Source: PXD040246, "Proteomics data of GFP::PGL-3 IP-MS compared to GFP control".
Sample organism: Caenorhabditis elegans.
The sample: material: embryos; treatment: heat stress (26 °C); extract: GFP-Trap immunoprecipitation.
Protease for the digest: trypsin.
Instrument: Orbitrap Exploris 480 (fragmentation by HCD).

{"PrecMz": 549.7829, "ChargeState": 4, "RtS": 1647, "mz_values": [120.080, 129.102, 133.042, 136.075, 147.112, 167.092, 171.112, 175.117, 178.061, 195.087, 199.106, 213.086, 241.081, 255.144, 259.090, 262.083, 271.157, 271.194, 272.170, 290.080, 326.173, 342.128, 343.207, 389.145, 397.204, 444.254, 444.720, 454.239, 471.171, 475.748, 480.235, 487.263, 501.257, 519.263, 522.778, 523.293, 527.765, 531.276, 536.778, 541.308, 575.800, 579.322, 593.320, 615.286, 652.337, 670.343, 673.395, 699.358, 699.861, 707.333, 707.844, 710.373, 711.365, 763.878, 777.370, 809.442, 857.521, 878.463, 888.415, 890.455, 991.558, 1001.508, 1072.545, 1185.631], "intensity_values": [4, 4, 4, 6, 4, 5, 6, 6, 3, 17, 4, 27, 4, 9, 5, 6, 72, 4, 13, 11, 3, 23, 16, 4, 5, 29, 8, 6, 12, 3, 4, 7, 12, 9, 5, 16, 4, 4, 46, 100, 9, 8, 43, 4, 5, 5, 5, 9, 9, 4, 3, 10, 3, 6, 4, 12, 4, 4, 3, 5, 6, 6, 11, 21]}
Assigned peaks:
167.092,a2
171.112,int PT-CO
175.117,y1
195.087,b2
199.106,int PT
213.086,int PD
241.081,int EE-H2O
255.144,y2-NH3
259.090,int EE
271.157,y5(2+)
272.170,y2
342.128,int PDE
343.207,y3
397.204,int ALPD
444.254,y4
444.720,b8(2+)
471.171,int PDEE
501.257,b9(2+)
523.293,y5-H2O
527.765,b10-H2O(2+)
536.778,b10(2+)
541.308,y5
593.320,b11(2+)
652.337,y6-H2O
670.343,y6
699.358,b13(2+)
699.861,b13(2+) M+1
763.878,b14(2+)
1001.508,b9
1072.545,b10
1185.631,b11
Proposed peptides: {"GHGKLEHEIALPDEEPTAPR": "99%"}
Modifications: none; Molecular formula: C95H150N28O32; Monoisotopic mass: 2195.0971 Da; Species: Caenorhabditis elegans